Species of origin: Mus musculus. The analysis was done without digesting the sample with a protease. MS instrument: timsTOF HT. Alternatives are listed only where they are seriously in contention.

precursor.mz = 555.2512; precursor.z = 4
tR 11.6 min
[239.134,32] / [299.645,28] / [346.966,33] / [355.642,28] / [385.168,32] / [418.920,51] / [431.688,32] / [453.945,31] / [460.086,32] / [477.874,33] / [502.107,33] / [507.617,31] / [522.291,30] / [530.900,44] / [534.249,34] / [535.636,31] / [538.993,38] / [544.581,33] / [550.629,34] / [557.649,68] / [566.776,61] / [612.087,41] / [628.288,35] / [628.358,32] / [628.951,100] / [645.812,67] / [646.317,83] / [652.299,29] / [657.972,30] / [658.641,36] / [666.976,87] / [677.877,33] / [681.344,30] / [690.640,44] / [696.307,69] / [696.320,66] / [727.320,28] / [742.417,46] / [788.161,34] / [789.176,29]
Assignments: 299.645: y5++, 566.776: y10++, 645.812: y12++, 657.972: y18+++, 696.320: y19+++, 646.317: y12++ isotope
Interpretation: MDGRYSSMASGFRSSEHKNA (confidence 90%)
Chemical formula: C90H140N30O32S2; Theoretical neutral mass: 2216.9691 Da; Mass error: +3.0 ppm; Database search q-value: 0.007; Stretches of unproven order: G3-M8, A9-S10, G11-S15, E16-A20